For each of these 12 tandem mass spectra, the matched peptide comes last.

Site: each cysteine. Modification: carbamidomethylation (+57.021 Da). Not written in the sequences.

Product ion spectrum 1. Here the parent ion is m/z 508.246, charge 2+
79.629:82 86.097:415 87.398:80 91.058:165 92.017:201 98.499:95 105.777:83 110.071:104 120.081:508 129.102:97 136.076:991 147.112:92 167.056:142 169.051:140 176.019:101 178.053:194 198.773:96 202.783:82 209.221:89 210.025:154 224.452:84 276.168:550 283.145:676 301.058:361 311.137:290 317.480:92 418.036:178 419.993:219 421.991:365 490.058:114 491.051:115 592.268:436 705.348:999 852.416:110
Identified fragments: y2 +TR 276.168 | y5 +NSD 592.268 | y6 +L 705.348 | y7 +F 852.416 | b2 +YF 311.137 | a2 283.145 | imm L/I 86.097 | imm F 120.081 | imm Y 136.076
Call: YFLNSDTR
Match probability: 99%
Matched intensity: 59%
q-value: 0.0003
Precursor neutral mass: 1014.477 Da

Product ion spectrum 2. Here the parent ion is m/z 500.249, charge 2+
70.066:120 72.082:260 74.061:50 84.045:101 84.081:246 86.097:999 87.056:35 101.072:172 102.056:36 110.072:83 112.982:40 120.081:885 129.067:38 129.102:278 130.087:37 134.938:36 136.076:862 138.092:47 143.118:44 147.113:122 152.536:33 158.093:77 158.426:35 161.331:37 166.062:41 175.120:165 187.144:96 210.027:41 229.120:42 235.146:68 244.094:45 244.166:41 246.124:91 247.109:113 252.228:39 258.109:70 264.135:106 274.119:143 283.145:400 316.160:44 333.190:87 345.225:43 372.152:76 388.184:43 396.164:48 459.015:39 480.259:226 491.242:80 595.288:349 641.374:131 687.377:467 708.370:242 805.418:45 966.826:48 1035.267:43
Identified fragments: y1 +R 175.120 | y3 +SA 333.190 | y4 +F 480.259 | y5 +D 595.288 | y6 +I 708.370 | y1-NH3 158.093 | y3-NH3 316.160 | b2-H2O 274.119 | a1 101.072 | a2 264.135 | prec-H2O 2+ 491.242 | internal-ID 229.120 | imm Q-NH3 84.045 | imm L/I 86.097 | imm F 120.081 | imm Y 136.076
Call: QYIDFSAR
Match probability: 99%
Matched intensity: 56%
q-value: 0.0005
Protein match: Candidate alpha-glycosidase Glycoside hydrolase family 97 (Fjoh_3873, A5FD29)
Protein positions: 318-325
Precursor neutral mass: 998.483 Da

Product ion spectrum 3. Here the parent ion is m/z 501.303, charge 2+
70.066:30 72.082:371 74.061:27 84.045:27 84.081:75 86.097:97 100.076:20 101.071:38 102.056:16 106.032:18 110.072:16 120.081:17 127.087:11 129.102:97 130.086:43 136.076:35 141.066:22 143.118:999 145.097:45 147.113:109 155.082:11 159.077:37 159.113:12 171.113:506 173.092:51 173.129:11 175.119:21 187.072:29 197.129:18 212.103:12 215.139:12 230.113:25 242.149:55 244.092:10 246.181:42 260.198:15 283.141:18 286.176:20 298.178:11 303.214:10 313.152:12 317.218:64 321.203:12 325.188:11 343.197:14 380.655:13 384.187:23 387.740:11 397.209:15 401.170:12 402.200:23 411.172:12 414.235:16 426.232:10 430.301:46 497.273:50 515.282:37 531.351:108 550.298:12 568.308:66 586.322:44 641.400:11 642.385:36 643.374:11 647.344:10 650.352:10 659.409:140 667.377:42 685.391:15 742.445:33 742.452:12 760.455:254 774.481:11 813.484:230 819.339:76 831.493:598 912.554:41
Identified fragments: y1 +K 147.113 | y2 +V 246.181 | y3 +A 317.218 | y4 +L 430.301 | y5 +T 531.351 | y6 +Q 659.409 | y7 +T 760.455 | y8 +A 831.493 | b2 +AV 171.113 | b3 +A 242.149 | b4 +T 343.197 | b7 +QTL 685.391 | y1-H2O 129.102 | y1-NH3 130.086 | y6-H2O 641.400 | y6-NH3 642.385 | y6-H2O 2+ 321.203 | y7-H2O 742.445 | y8-H2O 813.484 | y9-H2O 912.554 | b4-H2O 325.188 | b7-H2O 667.377 | a2 143.118 | internal-AT-CO 145.097 | internal-AT-H2O 155.082 | internal-AT 173.092 | internal-TL-H2O 197.129 | internal-TQ-H2O 212.103 | internal-TL 215.139 | internal-TQ 230.113 | internal-TLA 286.176 | internal-ATQT 402.200 | internal-QTLA 414.235 | imm V 72.082 | imm T 74.061 | imm Q-NH3 84.045 | imm K-NH3 84.081 | imm L/I 86.097 | imm Q 101.071
Call: AVATQTLAVK
Match probability: 99%
Matched intensity: 84%
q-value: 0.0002
Protein match: Uncharacterized protein (SAMN05444388_101456, A0A1M5GKI6)
Protein positions: 719-728
Precursor neutral mass: 1000.591 Da

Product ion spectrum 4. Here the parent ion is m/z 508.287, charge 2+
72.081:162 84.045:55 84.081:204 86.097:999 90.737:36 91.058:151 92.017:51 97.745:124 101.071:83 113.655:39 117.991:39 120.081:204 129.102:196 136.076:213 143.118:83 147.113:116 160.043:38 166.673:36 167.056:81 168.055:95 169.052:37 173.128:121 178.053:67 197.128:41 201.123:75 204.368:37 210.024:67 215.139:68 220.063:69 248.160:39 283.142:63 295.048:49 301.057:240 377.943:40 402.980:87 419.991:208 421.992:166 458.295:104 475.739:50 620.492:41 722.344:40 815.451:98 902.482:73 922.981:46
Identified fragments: y1 +K 147.113 | y2 +T 248.160 | y4 +PI 458.295 | y7 +LED 815.451 | y8 +S 902.482 | b2 +LS 201.123 | y1-H2O 129.102 | a2 173.128 | imm E-H2O 84.045 | imm K-NH3 84.081 | imm L/I 86.097
Call: LSLEDPITK
Match probability: 99%
Matched intensity: 42%
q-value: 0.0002
Protein match: Beta-lactamase (Fjoh_2768, A5FG72)
Protein positions: 103-111
Precursor neutral mass: 1014.559 Da

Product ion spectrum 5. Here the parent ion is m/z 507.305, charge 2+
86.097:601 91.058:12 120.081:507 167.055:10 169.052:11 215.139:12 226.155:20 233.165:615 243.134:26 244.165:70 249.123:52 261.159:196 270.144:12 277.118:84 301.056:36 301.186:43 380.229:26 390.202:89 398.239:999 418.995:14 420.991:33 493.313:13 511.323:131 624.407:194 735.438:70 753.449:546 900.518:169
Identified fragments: y2 +PK 244.165 | y3 +G 301.186 | y4 +P 398.239 | y5 +I 511.323 | y6 +I 624.407 | y7 +E 753.449 | y8 +F 900.518 | b2 +LF 261.159 | b3 +E 390.202 | y2-H2O 226.155 | y4-H2O 380.229 | y7-H2O 735.438 | a2 233.165 | internal-EI-CO 215.139 | internal-EI 243.134 | internal-FE-CO 249.123 | internal-FE 277.118 | imm L/I 86.097 | imm F 120.081
Call: LFEIIPGPK
Match probability: 99%
Matched intensity: 97%
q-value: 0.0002
Precursor neutral mass: 1012.595 Da

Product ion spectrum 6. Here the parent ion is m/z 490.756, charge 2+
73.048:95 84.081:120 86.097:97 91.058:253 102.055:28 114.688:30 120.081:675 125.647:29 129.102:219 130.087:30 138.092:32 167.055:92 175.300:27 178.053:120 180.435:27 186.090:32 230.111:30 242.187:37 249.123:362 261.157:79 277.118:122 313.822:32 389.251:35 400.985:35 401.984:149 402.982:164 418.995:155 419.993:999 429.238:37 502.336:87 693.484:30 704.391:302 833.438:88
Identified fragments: y2 +NK 261.157 | y3 +K 389.251 | y4 +L 502.336 | y6 +SD 704.391 | y7 +E 833.438 | b2 +FE 277.118 | y1-H2O 129.102 | y1-NH3 130.087 | a2 249.123 | internal-LK 242.187 | imm K-NH3 84.081 | imm L/I 86.097 | imm E 102.055 | imm F 120.081
Call: FESDLKNK
Match probability: 99%
Matched intensity: 49%
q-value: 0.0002
Protein match: Uncharacterized protein (SAMN05444388_108177, A0A1M5RL74)
Protein positions: 125-132
Precursor neutral mass: 979.497 Da

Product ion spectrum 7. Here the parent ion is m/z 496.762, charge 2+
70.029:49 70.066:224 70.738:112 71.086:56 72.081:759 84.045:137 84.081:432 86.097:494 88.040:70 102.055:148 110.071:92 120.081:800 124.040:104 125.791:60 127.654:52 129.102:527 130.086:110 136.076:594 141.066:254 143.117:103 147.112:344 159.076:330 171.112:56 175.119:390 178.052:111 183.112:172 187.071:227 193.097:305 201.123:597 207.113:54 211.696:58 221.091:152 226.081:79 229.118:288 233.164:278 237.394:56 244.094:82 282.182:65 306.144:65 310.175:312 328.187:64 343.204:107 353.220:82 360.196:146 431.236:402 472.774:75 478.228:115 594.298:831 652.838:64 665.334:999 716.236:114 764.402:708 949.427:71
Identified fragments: y1 +R 175.119 | y3 +AN 360.196 | y4 +A 431.236 | y5 +Y 594.298 | y6 +A 665.334 | y7 +V 764.402 | b2 +EV 229.118 | b3 +V 328.187 | b3-H2O 310.175 | a1 102.055 | a2 201.123 | internal-VA-CO 143.117 | internal-VA 171.112 | internal-AYA 306.144 | imm V 72.081 | imm E-H2O 84.045 | imm Y 136.076
Call: EVVAYAANR
Match probability: 99%
Matched intensity: 51%
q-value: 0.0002
Protein match: beta-N-acetylhexosaminidase (SAMN05444388_102368, A0A1M5J3F4)
Protein positions: 240-248
Precursor neutral mass: 991.509 Da

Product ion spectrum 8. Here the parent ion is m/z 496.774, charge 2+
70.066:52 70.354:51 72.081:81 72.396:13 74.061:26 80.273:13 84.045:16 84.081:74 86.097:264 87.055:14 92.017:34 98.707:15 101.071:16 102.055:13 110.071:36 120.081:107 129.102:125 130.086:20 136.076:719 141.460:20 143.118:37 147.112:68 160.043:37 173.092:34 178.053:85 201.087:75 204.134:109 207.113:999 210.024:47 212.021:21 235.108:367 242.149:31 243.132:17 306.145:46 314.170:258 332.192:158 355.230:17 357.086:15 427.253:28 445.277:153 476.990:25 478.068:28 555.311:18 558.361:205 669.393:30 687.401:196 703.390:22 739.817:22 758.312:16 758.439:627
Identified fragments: y1 +K 147.112 | y2 +G 204.134 | y3 +Q 332.192 | y4 +L 445.277 | y5 +L 558.361 | y6 +E 687.401 | y7 +A 758.439 | b2 +AY 235.108 | b3 +A 306.145 | y1-H2O 129.102 | y1-NH3 130.086 | y6-H2O 669.393 | a2 207.113 | internal-AE-CO 173.092 | internal-AE 201.087 | internal-LQ 242.149 | internal-EL 243.132 | internal-AEL 314.170 | internal-AELL 427.253 | imm E-H2O 84.045 | imm K-NH3 84.081 | imm L/I 86.097 | imm Q 101.071 | imm E 102.055 | imm Y 136.076
Call: AYAELLQGK
Match probability: 99%
Matched intensity: 84%
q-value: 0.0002
Precursor neutral mass: 991.533 Da

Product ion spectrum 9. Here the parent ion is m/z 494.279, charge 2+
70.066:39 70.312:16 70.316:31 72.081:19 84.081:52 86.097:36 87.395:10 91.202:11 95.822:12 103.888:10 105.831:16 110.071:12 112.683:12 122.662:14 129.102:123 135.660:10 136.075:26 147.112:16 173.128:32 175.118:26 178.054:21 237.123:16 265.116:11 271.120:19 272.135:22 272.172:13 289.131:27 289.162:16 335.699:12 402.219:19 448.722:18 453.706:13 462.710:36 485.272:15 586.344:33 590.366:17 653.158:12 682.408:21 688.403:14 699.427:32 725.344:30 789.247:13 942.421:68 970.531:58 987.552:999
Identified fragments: y1 +R 175.118 | y2 +P 272.172 | y5 +TGR 586.344 | y6 +L 699.427 | b2 +CK 289.131 | b3 +L 402.219 | y6-NH3 682.408 | b2-H2O 271.120 | b5-NH3 2+ 272.135 | prec-H2O 2+ 485.272 | prec 987.552 | imm P 70.066 | imm K-NH3 84.081 | imm L/I 86.097
Call: CKLTGRPR
Match probability: 90%
Matched intensity: 65%
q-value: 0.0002
Protein match: Small ribosomal subunit protein uS14 (rpsN, A5FN08)
Protein positions: 52-59
Precursor neutral mass: 986.543 Da

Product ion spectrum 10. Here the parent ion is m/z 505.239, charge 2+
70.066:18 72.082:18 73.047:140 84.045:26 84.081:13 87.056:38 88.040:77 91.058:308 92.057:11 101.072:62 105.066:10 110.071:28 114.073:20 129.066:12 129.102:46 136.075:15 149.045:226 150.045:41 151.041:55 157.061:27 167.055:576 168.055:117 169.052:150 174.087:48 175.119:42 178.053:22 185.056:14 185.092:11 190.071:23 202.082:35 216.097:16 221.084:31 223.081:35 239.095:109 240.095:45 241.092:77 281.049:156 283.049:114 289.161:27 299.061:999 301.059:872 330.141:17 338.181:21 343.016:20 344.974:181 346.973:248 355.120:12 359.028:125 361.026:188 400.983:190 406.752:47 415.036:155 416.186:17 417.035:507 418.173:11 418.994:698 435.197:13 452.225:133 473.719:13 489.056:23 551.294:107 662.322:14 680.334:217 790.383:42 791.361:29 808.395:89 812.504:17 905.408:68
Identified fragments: y1 +R 175.119 | y2 +N 289.161 | y3 +Y 452.225 | y4 +V 551.294 | y5 +E 680.334 | y6 +Q 808.395 | b2 +NS 202.082 | b3 +Q 330.141 | y3-NH3 435.197 | y5-H2O 662.322 | y6-H2O 790.383 | y6-NH3 791.361 | b2-NH3 185.056 | a1 87.056 | a2 174.087 | imm V 72.082 | imm E-H2O 84.045 | imm Q 101.072 | imm Y 136.075
Call: NSQEVYNR
Match probability: 90%
Matched intensity: 12%
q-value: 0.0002
Protein match: Beta-lactamase (Fjoh_2105, A5FI36)
Protein positions: 47-54
Precursor neutral mass: 1008.463 Da

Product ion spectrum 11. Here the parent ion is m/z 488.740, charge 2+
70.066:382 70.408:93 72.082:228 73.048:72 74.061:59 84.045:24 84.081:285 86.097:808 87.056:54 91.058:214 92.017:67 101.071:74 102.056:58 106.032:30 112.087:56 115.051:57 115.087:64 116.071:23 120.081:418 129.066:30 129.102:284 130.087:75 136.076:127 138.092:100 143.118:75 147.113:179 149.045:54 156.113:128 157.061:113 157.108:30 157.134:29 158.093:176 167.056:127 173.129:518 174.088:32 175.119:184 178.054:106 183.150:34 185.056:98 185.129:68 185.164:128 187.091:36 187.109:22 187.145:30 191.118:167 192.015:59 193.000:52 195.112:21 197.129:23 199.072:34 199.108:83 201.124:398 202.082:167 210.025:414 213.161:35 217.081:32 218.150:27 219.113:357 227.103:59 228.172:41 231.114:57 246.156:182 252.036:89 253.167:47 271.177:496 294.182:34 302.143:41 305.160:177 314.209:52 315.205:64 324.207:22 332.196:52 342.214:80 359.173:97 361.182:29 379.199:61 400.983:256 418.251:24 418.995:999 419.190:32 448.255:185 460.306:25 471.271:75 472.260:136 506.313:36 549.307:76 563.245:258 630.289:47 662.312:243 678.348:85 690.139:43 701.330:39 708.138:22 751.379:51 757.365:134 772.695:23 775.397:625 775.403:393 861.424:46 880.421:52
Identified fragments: y1 +K 147.113 | y2 +F 294.182 | y4 +PG 448.255 | y5 +T 549.307 | y6 +E 678.348 | y7 +P 775.397 | b2 +SN 202.082 | y1-H2O 129.102 | y1-NH3 130.087 | y7-H2O 2+ 379.199 | b2-NH3 185.056 | a2 174.088 | imm P 70.066 | imm T 74.061 | imm E-H2O 84.045 | imm K-NH3 84.081 | imm N 87.056 | imm E 102.056 | imm F 120.081
Call: SNPETPGFK
Match probability: 99%
Matched intensity: 24%
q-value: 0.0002
Protein match: alpha-L-rhamnosidase (BKM63_19730, A0A1J7CF70)
Protein positions: 812-820
Precursor neutral mass: 975.465 Da

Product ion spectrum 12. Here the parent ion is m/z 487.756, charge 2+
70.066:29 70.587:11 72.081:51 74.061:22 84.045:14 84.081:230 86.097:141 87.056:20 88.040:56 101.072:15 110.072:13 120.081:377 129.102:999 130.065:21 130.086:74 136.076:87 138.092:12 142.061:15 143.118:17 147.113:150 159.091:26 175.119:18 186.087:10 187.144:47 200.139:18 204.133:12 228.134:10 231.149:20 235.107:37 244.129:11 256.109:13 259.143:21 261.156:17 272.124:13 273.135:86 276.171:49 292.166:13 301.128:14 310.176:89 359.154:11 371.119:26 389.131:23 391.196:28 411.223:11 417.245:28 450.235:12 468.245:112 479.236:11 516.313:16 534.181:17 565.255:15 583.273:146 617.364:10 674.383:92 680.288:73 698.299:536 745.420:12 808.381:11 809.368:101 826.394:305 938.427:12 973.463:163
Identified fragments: y1 +K 147.113 | y4 +GNV 417.245 | y5 +V 516.313 | y6 +T 617.364 | y7 +G 674.383 | b2 +NW 301.128 | y1-H2O 129.102 | y1-NH3 130.086 | a1 87.056 | a2 273.135 | imm V 72.081 | imm T 74.061 | imm K-NH3 84.081 | imm W 159.091
Call: NWGTVGNVK
Match probability: 90%
Matched intensity: 39%
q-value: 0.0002
Protein match: Peptidase M1 membrane alanine aminopeptidase domain-containing protein (SAMN05444388_102437, A0A1M5J9L9)
Protein positions: 135-143
Precursor neutral mass: 973.497 Da

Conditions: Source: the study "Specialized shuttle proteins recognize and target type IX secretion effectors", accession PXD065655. This one is from Flavobacterium johnsoniae. The study asks which PorP/SprF-like shuttle proteins recognize Type B C-terminal domains (CTDs) of type IX secretion substrates in Flavobacterium johnsoniae. Strains producing sfGFP fused to various CTDs, or periplasmic sfGFP as a control, were cross-linked and anti-GFP pull-downs were analysed by label-free quantitative proteomics, with three biological replicates each injected three times. Experimental condition: strain: CJ1827 (streptomycin-resistant derivative of ATCC 17061); material: cell lysate; medium: Casitone Yeast Extract (CYE); extract: anti-GFP co-immunoprecipitation after DSSO cross-linking. Proteins were digested with trypsin. MS instrument: Q Exactive Plus. Fragments with a clear isotope pattern were recalculated as singly charged ions.